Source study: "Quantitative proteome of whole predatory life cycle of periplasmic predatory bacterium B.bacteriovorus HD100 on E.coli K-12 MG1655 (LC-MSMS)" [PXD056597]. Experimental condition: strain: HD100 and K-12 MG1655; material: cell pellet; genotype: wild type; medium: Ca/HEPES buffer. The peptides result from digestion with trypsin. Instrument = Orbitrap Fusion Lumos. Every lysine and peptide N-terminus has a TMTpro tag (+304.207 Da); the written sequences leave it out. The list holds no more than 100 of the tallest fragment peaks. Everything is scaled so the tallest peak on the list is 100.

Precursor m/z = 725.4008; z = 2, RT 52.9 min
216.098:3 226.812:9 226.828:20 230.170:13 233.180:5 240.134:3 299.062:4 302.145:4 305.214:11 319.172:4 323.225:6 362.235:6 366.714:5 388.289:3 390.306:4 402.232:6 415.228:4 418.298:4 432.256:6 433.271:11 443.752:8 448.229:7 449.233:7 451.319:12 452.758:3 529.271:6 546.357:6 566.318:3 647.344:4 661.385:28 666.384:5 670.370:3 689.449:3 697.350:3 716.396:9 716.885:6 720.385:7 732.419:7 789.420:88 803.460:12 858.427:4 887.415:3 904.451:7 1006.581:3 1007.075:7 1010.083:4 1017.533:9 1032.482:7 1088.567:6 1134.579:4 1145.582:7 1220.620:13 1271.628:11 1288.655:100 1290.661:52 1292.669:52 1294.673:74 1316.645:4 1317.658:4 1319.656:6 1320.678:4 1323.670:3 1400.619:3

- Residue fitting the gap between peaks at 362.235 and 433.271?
  The difference is 71.036, which corresponds to alanine (A), residue mass 71.037.

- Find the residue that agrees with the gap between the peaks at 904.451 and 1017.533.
  They sit 113.082 apart, and that matches leucine or isoleucine (L/I) (residue mass 113.084).

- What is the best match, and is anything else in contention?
  GALDAATNLGSR, 99%

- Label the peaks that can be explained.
  302.145	y3-NH3
305.214	tag ion
319.172	y3
362.235	b1
415.228	y4-NH3
432.256	y4
433.271	b2
529.271	y5-NH3
546.357	b3
647.344	y6
661.385	b4
716.396	precursor-H2O++
716.885	precursor-NH3++
732.419	b5
789.420	y8
803.460	b6
887.415	y9-NH3
904.451	y9
1017.533	y10
1088.567	y11

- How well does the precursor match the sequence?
  From the calculated m/z, 725.4027, an error of -2.6 ppm follows.

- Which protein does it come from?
  UgpQ protein (ugpQ, Q6MJG0), residues 238 to 249.

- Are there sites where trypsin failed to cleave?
  The peptide contains none.

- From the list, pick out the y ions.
  y3, y4, y6, y8, y9, y10 and y11.